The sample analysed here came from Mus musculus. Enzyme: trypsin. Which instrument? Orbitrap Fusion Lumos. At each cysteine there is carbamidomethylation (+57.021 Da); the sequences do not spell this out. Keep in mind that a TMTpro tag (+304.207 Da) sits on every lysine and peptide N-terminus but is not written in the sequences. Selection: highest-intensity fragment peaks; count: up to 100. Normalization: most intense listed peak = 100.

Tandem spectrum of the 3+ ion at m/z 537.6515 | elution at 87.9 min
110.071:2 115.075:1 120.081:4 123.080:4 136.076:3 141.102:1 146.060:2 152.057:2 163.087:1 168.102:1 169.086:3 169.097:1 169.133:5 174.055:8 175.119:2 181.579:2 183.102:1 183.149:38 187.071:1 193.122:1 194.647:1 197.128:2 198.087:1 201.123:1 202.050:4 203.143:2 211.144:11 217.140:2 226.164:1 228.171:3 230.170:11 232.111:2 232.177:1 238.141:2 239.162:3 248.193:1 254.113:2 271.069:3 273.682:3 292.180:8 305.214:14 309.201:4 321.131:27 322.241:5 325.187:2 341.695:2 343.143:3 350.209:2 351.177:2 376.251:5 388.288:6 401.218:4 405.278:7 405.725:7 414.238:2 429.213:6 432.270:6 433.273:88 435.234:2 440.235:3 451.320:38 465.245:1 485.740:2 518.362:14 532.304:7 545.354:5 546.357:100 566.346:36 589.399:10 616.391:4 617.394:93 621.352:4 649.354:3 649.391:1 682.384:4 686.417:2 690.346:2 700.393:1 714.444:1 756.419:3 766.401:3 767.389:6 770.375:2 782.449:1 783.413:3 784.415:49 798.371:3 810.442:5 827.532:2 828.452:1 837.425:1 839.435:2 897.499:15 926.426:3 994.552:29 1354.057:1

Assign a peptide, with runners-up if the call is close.
QLAPIW(+31.99)DK, probable

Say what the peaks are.
546.36,b2
617.39,b3
433.27,b1
784.42,y3
183.15,PI-28 internal
451.32,y1
566.35,y2
994.55,y5
897.50,y4
305.21,cleaved tag
518.36,a2
211.14,PI internal
589.40,a3
405.28,a1
429.21,PIW(+31.99) internal
767.39,y3-17
766.40,y3-18
827.53,b5
169.10,AP internal
714.44,b4
141.10,AP-28 internal
226.16,y1^2

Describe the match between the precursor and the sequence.
Theoretical m/z = 537.6514, thus error = +0.1 ppm.